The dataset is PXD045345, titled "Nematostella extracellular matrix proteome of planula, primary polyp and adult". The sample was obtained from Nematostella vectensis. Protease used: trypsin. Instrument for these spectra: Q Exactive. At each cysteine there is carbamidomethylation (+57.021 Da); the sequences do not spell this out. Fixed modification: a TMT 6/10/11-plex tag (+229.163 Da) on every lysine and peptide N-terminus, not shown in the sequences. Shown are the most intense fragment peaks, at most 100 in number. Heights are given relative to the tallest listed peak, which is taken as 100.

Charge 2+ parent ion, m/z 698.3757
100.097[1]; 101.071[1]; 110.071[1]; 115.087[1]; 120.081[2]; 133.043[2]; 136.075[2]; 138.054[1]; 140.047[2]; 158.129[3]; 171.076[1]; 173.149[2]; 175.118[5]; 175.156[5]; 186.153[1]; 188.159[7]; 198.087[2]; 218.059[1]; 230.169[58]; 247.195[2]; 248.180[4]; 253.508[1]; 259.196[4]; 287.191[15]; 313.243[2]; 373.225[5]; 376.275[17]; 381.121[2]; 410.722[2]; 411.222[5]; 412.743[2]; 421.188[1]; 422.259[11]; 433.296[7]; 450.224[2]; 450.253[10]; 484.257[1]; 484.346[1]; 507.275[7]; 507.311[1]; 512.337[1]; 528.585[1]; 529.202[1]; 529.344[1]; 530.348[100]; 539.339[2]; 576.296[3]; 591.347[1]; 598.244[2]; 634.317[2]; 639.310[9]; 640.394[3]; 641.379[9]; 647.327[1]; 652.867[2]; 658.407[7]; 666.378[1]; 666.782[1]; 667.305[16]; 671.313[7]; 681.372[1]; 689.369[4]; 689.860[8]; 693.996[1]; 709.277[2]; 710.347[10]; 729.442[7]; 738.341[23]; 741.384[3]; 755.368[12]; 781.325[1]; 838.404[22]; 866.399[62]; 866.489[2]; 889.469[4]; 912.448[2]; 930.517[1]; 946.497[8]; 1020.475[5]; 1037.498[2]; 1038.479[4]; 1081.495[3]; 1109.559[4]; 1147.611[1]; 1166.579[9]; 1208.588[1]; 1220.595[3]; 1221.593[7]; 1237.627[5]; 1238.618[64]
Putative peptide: GYGCAQPGK (99%)
PTMs: only the fixed ones
Elemental formula: C55[13C]8H100N14[15N]2O17S
Calculated mass: 1394.7382 Da
Intensity explained: 68%
From protein: Uncharacterized protein (NEMVEDRAFT_v1g170524, A7SGX2)
Position in protein: 270-278
Protein's organism: Nematostella vectensis
Observed mass: 1394.737 Da
Specificity: one end was not made by the enzyme
Residues the ladder does not order: none
Fragment ions: 101.071: immonium Q | 133.043: immonium C(cam) | 136.075: immonium Y | 218.059: int(GC) | 230.169: cleaved tag | 259.196: a1 | 287.191: b1 | 376.275: y1 | 381.121: int(YGC) | 422.259: a2 | 433.296: y2 | 450.253: b2 | 507.275: b3 | 512.337: y3-H2O | 530.348: y3 | 639.310: a4 | 640.394: y4-H2O | 641.379: y4-NH3 | 658.407: y4 | 667.305: b4 | 689.369: precursor-H2O++ | 689.860: precursor-NH3++ | 710.347: a5 | 729.442: y5 | 738.341: b5 | 838.404: a6 | 866.399: b6 | 889.469: y6 | 946.497: y7 | 1020.475: b8 | 1109.559: y8